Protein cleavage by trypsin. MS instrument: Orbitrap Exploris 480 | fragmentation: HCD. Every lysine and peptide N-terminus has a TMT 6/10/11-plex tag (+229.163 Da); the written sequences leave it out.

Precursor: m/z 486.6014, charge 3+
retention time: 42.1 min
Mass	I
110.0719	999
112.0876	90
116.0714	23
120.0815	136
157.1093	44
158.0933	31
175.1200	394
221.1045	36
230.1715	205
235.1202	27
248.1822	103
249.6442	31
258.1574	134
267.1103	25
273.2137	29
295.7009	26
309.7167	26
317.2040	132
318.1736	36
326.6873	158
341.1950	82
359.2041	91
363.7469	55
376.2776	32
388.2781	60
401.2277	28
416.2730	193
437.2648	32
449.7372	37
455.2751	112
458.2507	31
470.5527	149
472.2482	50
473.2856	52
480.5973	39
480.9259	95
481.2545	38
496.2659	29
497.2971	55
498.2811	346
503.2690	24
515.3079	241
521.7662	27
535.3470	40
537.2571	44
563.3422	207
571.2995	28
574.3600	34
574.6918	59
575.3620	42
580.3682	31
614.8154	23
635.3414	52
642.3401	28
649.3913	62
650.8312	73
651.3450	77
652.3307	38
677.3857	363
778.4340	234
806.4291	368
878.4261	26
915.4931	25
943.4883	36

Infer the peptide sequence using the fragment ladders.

The precursor at m/z 486.6014, charge 3+, has a neutral mass of 1456.782 Da.

b ions: N-terminus first, starting mass one proton (1.007):
b1 317.2040: +316.1967 = S with the terminal +229.16
b2 416.2730: +99.0690 = V
b3 563.3422: +147.0692 = F
b4 677.3857: +114.0435 = N
b5 806.4291: +129.0434 = E
b6 943.4883: +137.0592 = H
Gap from the last b ion to MH+ - H2O: 496.29 = a gap that this step does not resolve

What the steps support is SVFNEH[496.29 Da]; they leave the rest open.

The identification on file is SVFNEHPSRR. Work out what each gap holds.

Gap 496.29 -> PSRR (496.287)
Calculated mass 1456.774 Da; observed 1456.782 Da.

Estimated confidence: confident
Marked peaks: 110.0719 (immonium H), 175.1200 (y1), 806.4291 (b5), 677.3857 (b4), 498.2811 (y4-NH3), 515.3079 (y4), 778.4340 (a5), 563.3422 (b3), 230.1715 (cleaved tag), 416.2730 (b2), 326.6873 (y5++), 120.0815 (immonium F), 258.1574 (y4++), 317.2040 (b1), 480.9259 (p-NH3+++), 112.0876 (immonium R-NH3), 341.1950 (int(PSR)), 649.3913 (a4), 388.2781 (a2), 497.2971 (y4-H2O), 635.3414 (y5-NH3), 472.2482 (b6++), 157.1093 (y1-H2O), 535.3470 (a3), 480.5973 (p-H2O+++), 943.4883 (b6), 318.1736 (y5-NH3++), 249.6442 (y4-NH3++), 158.0933 (y1-NH3), 401.2277 (y3-NH3), 571.2995 (y9++), 642.3401 (b9++), 521.7662 (y8++), 235.1202 (int(HP)), 878.4261 (y7-NH3), 915.4931 (a6), 267.1103 (int(EH))